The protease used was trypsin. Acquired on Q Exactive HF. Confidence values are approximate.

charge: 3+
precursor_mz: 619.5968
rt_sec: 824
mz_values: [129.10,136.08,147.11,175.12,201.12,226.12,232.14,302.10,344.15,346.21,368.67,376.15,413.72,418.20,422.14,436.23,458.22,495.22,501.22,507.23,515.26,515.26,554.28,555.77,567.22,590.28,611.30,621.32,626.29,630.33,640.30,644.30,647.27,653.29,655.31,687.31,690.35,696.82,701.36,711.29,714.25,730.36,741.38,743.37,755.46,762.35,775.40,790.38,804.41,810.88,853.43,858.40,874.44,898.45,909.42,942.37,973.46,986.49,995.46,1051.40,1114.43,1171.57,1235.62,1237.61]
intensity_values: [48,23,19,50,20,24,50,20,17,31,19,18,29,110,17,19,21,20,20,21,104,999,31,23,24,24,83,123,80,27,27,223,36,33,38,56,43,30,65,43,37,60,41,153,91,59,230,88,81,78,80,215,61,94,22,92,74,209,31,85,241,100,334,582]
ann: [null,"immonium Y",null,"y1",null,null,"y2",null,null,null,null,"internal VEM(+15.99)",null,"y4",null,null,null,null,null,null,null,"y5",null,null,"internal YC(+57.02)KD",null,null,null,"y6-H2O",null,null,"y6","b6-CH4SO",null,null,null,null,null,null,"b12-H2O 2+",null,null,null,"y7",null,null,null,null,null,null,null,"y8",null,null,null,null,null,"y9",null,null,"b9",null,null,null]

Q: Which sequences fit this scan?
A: GDVEM(+15.99)YC(+57.02)KDVEPGEGR
Confidence in the match: confident, 99%

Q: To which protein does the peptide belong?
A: Golgi apparatus protein 1 (CHLRE_01g005050v5, A8JFZ2), residues 555 to 570.

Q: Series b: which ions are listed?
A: b9.

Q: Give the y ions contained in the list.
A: y1, y2, y4, y5, y6, y7, y8 and y9.

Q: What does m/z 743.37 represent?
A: m/z 743.37, ion y7, the last 7 residues (VEPGEGR), charge 1+.